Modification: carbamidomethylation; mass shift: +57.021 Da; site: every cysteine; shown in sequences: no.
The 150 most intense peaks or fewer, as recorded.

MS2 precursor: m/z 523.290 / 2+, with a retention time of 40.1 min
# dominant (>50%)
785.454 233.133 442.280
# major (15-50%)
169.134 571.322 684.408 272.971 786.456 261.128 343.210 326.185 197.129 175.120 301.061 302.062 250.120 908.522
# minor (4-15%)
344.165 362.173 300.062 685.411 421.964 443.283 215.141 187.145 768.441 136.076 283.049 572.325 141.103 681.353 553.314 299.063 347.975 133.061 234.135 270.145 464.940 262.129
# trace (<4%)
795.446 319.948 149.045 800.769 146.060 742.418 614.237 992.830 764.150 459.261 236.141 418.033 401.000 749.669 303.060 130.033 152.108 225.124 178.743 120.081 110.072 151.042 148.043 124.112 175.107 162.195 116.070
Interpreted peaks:
m/z 175.120: y1+
m/z 343.210: y3+
m/z 442.280: y4+
m/z 571.322: y5+
m/z 684.408: y6+
m/z 785.454: y7+
m/z 261.128: b2+
m/z 362.173: b3+
m/z 326.185: y3-NH3+
m/z 553.314: y5-H2O+
m/z 197.129: b2-CH4SO+
m/z 344.165: b3-H2O+
m/z 233.133: a2+
m/z 187.145: int IT-CO
m/z 215.141: int IT
m/z 234.135: a2+ M+1
m/z 262.129: b2+ M+1
m/z 443.283: y4+ M+1
m/z 572.325: y5+ M+1
m/z 685.411: y6+ M+1
m/z 786.456: y7+ M+1
Putative peptide: M[Oxidation]ITLEVPAR
Reliability: very strong, 99%
Other possibilities: n/a
Mods: oxidation on M1
Matched intensity: 66%
Backbone bonds with an ion: 6 of 8
Protein: Mitochondrial chaperone BCS1 (BCS1L, Q9Y276)
Position in protein: 48-56
Protein's organism: Homo sapiens
Observed mass: 1044.565 Da
Order not shown by the fragments: M1-I2, P7-A8

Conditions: Sample: Homo sapiens. Fragmentation type: HCD.